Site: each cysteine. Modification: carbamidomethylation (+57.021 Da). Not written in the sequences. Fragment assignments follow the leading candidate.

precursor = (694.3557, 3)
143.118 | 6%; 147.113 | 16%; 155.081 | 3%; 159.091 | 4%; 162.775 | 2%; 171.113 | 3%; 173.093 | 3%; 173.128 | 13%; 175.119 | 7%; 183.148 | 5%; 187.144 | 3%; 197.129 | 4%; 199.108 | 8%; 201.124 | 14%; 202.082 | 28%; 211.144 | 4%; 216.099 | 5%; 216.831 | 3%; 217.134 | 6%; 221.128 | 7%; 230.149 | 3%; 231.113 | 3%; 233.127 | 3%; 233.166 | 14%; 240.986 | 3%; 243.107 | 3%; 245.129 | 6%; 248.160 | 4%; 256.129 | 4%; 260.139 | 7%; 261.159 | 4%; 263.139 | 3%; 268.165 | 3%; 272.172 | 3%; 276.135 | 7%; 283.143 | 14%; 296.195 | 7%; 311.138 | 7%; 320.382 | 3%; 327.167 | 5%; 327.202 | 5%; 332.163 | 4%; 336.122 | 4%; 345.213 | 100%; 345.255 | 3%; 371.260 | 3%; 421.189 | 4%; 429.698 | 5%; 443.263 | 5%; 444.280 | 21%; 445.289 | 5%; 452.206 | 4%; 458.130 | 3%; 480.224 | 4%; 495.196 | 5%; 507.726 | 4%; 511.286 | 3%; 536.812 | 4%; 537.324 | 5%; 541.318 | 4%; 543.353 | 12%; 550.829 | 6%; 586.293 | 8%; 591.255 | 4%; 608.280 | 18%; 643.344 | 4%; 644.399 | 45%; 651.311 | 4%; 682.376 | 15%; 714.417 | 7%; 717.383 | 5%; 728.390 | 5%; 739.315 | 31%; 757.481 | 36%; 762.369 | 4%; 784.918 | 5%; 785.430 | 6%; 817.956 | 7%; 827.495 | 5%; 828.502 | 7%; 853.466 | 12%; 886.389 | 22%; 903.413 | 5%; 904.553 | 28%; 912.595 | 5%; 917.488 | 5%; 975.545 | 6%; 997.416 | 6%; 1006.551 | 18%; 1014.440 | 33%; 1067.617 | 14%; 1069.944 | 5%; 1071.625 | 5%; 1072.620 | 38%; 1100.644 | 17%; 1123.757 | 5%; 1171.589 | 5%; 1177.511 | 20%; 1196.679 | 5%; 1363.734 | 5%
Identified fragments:
147.113  y1 +K
248.160  y2 +T
345.213  y3 +P
444.280  y4 +V
543.353  y5 +V
644.399  y6 +T
757.481  y7 +I
904.553  y8 +F
1067.617  y9 +Y
480.224  b4
608.280  b5 +Q
739.315  b6 +M
886.389  b7 +F
1014.440  b8 +Q
507.726  b8^2
1177.511  b9 +Y
230.149  y2-18
327.202  y3-18
728.390  y12-18^2
591.255  b5-17
997.416  b8-17
201.124  a2
171.113  int(PT-28)
197.129  int(VP)
199.108  int(PT)
233.166  int(FI-28)
261.159  int(FI)
276.135  int(FQ)
283.143  int(YF-28)
296.195  int(VVP)
311.138  int(YF)
495.196  int(DHNQ)
Assignment: IDHNQMFQYFITVVPTK (prob. 0.99)
Modified residues: none
Formula: C97H145N23O26S
Precursor mass error: +0.0 ppm
Matched intensity: 55%
Bond coverage: 13 of 16
Source protein: Endoplasmic reticulum-Golgi intermediate compartment protein 2 (ERGIC2, Q96RQ1)
Protein positions: 241-257
Taxon: Homo sapiens
Residues the ladder does not order: I1-N4

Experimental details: The sample under study is from Homo sapiens. Sample conditions: run type: fraction series; strain: Hep3B; material: cells; health: hepatocellular carcinoma; method: Q Exactive, data-dependent LC-MS/MS; fraction: fraction 19. Fragmentation was done with HCD.